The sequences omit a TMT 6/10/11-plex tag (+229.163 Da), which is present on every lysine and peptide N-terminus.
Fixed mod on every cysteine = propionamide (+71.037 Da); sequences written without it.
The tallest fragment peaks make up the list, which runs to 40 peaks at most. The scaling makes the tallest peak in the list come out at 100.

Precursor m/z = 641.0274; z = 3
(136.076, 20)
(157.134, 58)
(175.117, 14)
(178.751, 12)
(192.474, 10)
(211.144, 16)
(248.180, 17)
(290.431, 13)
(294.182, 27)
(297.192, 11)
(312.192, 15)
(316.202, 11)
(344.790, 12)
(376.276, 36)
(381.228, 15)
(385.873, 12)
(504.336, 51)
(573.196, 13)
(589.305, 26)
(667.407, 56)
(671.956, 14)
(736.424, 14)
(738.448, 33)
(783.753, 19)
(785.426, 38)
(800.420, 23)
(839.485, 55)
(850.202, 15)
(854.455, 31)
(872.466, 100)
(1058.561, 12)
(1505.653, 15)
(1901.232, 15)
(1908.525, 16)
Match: TEEPVSPLTAYQK
Match probability: 0.99
Not ruled out: none
Modified residues: only the fixed ones | Calculated mass: 1920.0610 Da | Precursor mass error: -0.3 ppm | Cleavages seen: 7 of 12 | Protein match: Ankyrin-3 (Ank3, G5E8K5) | Protein positions: 1878-1890 | Precursor neutral mass: 1920.060 Da
Assigned peaks:
(136.076, 20) = imm(Y)
(157.134, 58) = ?
(175.117, 14) = ?
(178.751, 12) = ?
(192.474, 10) = ?
(211.144, 16) = int. PL
(248.180, 17) = ?
(290.431, 13) = ?
(294.182, 27) = int. PLT-H2O
(297.192, 11) = ?
(312.192, 15) = int. PLT
(316.202, 11) = ?
(344.790, 12) = ?
(376.276, 36) = y1
(381.228, 15) = ?
(385.873, 12) = ?
(504.336, 51) = y2
(573.196, 13) = ?
(589.305, 26) = b3
(667.407, 56) = y3
(671.956, 14) = ?
(736.424, 14) = ?
(738.448, 33) = ?
(783.753, 19) = ?
(785.426, 38) = b5
(800.420, 23) = ?
(839.485, 55) = y5
(850.202, 15) = ?
(854.455, 31) = b6-H2O
(872.466, 100) = b6
(1058.561, 12) = ?
(1505.653, 15) = ?
(1901.232, 15) = ?
(1908.525, 16) = ?

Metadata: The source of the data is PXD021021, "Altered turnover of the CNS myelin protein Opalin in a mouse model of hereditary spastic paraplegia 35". The biological source of the sample is Mus musculus. The sample: material: brain myelin; mixed conditions: wild type and FA2H knockout at 6, 13 and 17 months. Protease: trypsin. These spectra were measured on LTQ Orbitrap Velos. These are deconvoluted peaks, so an ion of higher charge, the precursor included, can appear at its 1+ m/z.